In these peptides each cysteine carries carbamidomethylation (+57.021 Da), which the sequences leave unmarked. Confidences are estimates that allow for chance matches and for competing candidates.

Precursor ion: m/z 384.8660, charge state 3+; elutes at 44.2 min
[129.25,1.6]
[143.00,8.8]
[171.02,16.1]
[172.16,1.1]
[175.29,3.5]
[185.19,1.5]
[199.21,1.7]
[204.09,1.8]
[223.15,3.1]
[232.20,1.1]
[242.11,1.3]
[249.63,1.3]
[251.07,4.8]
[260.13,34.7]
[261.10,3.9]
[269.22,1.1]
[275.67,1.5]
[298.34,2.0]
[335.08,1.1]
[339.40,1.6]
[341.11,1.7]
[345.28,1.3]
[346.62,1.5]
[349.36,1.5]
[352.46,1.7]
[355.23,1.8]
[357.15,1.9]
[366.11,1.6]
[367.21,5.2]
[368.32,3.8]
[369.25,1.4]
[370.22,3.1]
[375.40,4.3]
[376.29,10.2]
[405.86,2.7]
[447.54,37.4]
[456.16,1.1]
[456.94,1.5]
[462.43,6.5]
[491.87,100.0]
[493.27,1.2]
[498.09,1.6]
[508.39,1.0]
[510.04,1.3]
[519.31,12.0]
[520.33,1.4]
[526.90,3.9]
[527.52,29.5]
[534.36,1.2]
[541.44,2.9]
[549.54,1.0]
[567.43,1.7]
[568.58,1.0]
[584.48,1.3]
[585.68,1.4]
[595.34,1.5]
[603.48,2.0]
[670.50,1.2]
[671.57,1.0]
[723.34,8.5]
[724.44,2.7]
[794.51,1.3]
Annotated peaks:
- 260.13: y2
- 375.40: y3
- 491.87: y9^2+
- 527.52: y10^2+
- 171.02: b2
- 447.54: b9^2+
- 143.00: a2
Best match: VAAGHNPMDIK
Posterior probability: 99%
PTMs: none | Elemental formula: C49H81N15O15S | Calculated mass: 1151.5757 Da | Matched intensity: 63% | Protein's organism: Myxococcus xanthus | Neutral mass: 1151.576 Da | Specificity: one end was not made by the enzyme | Stretches of unproven order: A3-M8, I10-K11

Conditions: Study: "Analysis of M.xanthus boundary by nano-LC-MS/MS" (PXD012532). Sample species: Myxococcus xanthus DK 1622. Conditions of this sample: strain: DK1622; material: colony cells from interaction zone; medium: CTT agar (1.5%); pairing: wild type with wild type (non-boundary); genotype: wild type. Digestion of the proteins employed trypsin. The measurements used LTQ Orbitrap Velos as the mass spectrometer and CID for fragmentation. Fragment masses are of low resolution, good to about 0.5 m/z.